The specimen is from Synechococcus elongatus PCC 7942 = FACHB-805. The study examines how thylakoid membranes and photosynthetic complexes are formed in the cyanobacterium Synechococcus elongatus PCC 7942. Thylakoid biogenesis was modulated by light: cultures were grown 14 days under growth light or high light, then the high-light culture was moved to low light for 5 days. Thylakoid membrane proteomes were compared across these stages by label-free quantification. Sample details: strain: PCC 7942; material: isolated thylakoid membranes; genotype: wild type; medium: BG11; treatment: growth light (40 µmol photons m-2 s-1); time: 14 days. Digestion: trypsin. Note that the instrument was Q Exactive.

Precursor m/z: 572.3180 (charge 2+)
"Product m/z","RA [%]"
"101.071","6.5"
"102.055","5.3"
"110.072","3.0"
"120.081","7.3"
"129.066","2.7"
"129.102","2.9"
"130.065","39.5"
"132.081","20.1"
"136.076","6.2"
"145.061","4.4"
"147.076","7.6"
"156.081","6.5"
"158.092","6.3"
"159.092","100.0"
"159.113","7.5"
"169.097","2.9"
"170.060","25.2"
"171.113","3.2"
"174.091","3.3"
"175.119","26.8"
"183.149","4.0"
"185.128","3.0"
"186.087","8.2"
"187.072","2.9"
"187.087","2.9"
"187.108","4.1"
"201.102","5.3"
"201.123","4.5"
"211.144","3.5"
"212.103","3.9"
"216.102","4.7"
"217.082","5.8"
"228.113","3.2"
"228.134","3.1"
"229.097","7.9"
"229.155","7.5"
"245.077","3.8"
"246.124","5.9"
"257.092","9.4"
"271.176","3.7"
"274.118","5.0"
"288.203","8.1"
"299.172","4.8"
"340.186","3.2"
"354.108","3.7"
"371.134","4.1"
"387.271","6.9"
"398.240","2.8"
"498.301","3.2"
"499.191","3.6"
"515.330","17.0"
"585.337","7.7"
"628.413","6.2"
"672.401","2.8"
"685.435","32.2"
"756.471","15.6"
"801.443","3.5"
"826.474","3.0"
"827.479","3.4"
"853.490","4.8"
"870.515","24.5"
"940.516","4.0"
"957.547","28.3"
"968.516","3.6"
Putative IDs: {"WSNAGIQVLR": "very high, 99%"}
Theoretical neutral mass: 1142.6196 Da | Precursor error: +1.6 ppm | Intensity explained: 58% | Cleavages seen: 9 of 9 | Protein match: DUF2971 domain-containing protein (Synpcc7942_0761, Q31Q76) | Measured neutral mass: 1142.621 Da | Peptide ends: one end was not made by the enzyme | Stretches of unproven order: none
What each peak is: 101.071: immonium Q, 129.066: int(AG), 158.092: y1-NH3, 159.092: immonium W, 171.113: int(GI), 175.119: y1, 186.087: int(NA), 228.134: int(QV), 246.124: a2, 271.176: y2-NH3, 274.118: b2, 288.203: y2, 299.172: int(GIQ), 371.134: b3-NH3, 387.271: y3, 398.240: int(GIQV), 498.301: y4-NH3, 499.191: b5-NH3, 515.330: y4, 628.413: y5, 685.435: y6, 756.471: y7, 853.490: y8-NH3, 870.515: y8, 940.516: y9-NH3, 957.547: y9